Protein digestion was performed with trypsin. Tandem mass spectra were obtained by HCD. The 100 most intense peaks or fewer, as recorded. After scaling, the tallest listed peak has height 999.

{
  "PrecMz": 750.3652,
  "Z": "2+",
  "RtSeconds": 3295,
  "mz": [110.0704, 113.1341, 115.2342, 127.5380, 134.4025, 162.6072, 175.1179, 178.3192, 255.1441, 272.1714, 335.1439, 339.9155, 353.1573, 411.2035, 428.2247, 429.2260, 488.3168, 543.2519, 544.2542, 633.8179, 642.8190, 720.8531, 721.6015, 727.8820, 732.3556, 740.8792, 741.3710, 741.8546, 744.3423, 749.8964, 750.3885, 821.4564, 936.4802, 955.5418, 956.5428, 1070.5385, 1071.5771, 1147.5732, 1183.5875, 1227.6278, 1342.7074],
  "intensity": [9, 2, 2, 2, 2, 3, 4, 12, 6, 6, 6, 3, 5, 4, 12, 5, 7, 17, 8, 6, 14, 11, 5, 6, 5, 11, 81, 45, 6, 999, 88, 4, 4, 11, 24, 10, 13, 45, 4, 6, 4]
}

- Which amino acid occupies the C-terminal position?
  Arginine [R].

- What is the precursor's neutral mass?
  The m/z less the proton mass (1.00728), all multiplied by 2, is 1498.716 Da.

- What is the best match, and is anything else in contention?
  QSHPNDFADILSR
Match confidence: near certain, 99%

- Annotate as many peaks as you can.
  110.0704,imm(H)
175.1179,y1
335.1439,b3-H2O
353.1573,b3
488.3168,y4
633.8179,y11-H2O++
642.8190,y11++
741.3710,prec-H2O++
741.8546,prec-NH3++
821.4564,y7
936.4802,y8
1147.5732,y10

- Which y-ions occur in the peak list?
  y1, y4, y7, y8, y10 and y11.

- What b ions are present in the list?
  b3.

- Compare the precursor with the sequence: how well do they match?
  Error -0.4 ppm vs. calculated m/z 750.3655.